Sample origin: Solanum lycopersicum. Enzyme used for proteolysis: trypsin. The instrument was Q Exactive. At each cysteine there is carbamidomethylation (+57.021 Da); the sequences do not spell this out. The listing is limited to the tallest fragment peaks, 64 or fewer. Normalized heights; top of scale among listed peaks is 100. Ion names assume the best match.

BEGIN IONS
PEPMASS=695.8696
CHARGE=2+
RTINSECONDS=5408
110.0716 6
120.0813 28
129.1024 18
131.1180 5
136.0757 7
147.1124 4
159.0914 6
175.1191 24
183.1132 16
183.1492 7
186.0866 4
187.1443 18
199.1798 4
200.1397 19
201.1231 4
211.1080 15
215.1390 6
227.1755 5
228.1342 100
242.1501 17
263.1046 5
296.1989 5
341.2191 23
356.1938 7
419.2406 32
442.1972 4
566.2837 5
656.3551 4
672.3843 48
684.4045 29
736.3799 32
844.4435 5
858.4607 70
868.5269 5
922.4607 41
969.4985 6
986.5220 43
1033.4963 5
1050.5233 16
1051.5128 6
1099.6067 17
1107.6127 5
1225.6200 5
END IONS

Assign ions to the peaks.
175.1191 [y1 +R]; 419.2406 [y3 +PF]; 736.3799 [y6 +GLM[+15.9949]]; 922.4607 [y7 +W]; 1050.5233 [y8 +Q]; 228.1342 [b2 +LN]; 341.2191 [b3 +L]; 672.3843 [y6-CH4SO]; 858.4607 [y7-CH4SO]; 986.5220 [y8-CH4SO]; 1033.4963 [y8-NH3]; 1099.6067 [y9-CH4SO]; 211.1080 [b2-NH3]; 200.1397 [a2]; 242.1501 [int LQ]; 356.1938 [int NLQ]; 120.0813 [imm(F)]; 159.0914 [imm(W)]

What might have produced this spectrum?
1) LNLQWGLM[+15.9949]PFR, very strong, 99%

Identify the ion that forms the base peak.
m/z: 228.1342 | Ion: b2 | Description: the first 2 residues (LN), charge 1+

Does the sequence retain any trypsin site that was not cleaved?
No site was missed.

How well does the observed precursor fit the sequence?
The calculated m/z equals 695.8686; accordingly, the error equals +1.4 ppm.

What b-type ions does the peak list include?
b2 and b3.